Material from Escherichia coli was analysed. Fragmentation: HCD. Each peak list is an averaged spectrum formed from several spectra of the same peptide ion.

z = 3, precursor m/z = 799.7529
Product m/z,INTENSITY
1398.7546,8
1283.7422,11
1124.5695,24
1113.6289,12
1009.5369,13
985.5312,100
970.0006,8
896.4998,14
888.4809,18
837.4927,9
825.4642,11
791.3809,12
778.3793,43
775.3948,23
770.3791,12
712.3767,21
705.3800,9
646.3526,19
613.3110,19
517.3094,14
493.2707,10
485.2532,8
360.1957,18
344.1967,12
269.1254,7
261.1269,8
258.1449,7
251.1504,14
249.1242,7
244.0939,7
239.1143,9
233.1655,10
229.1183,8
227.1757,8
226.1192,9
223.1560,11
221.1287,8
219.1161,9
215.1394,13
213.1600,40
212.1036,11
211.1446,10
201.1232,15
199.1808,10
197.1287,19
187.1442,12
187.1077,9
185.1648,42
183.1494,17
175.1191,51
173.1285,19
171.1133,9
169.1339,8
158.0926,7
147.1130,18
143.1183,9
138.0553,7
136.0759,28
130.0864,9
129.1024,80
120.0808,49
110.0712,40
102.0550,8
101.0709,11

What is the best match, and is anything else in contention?
VLM(ox)VSSHTQDGLKPLEEALTGR
Probability: 99%

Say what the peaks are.
175.1191 y1 +R, 517.3094 y5, 646.3526 y6 +E, 775.3948 y7 +E, 888.4809 y8 +L, 985.5312 y9 +P, 493.2707 y9 2+, 1113.6289 y10 +K, 1283.7422 y12 +GL, 1398.7546 y13 +D, 970.0006 y18 2+, 213.1600 b2 +VL, 360.1957 b3 +M(ox), 158.0926 y1-NH3, 185.1648 a2, 101.0709 immonium Q, 102.0550 immonium E, 110.0712 immonium H

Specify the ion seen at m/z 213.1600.
m/z 213.1600, ion b2, the first 2 residues (VL), charge 1+.

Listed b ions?
b2 and b3.

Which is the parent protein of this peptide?
Small ribosomal subunit biogenesis GTPase RsgA (rsgA, P39286), residues 187 to 208.